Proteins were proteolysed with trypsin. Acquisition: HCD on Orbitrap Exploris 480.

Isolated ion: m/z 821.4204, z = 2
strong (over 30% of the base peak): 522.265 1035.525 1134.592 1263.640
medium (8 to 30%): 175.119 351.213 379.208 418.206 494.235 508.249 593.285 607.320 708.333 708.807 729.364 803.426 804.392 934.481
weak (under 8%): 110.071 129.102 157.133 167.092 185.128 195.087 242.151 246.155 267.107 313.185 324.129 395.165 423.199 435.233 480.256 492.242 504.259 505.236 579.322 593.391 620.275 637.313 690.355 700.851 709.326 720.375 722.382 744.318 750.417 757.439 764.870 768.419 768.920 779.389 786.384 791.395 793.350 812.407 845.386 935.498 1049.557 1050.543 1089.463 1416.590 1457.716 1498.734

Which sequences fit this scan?
IAGHEVTLLDTSTER
Posterior probability: 90%
Alternatives: -

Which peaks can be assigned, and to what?
y1 +R = 175.119, y4 +STE = 492.242, y5 +T = 593.285, y8 +LLD = 934.481, y9 +T = 1035.525, y10 +V = 1134.592, y11 +E = 1263.640, y12^2 +H = 700.851, y13 +G = 1457.716, y13^2 = 729.364, y14^2 +A = 764.870, b2 +IA = 185.128, b3 +G = 242.151, b4 +H = 379.208, b5 +E = 508.249, b6 +V = 607.320, b10 = 1049.557, b7-H2O = 690.355, a2 = 157.133, a4 = 351.213, a5 = 480.256, a6 = 579.322, precursor-H2O^2 = 812.407, internal GH-CO = 167.092, internal GH = 195.087, internal HE = 267.107, internal GHE = 324.129, internal AGHE = 395.165, internal GHEV = 423.199, imm H = 110.071

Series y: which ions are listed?
y1, y4, y5, y8, y9, y10, y11, y12, y13 and y14.

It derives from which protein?
Alcohol dehydrogenase (RL0515, Q1MLZ5, Rhizobium johnstonii), residues 181 to 195 (other genes whose proteins hold it: 12).

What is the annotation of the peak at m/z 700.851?
The peak at m/z 700.851 belongs to y12^2, i.e. the last 12 residues (HEVTLLDTSTER), charge 2+.

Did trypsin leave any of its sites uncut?
Zero.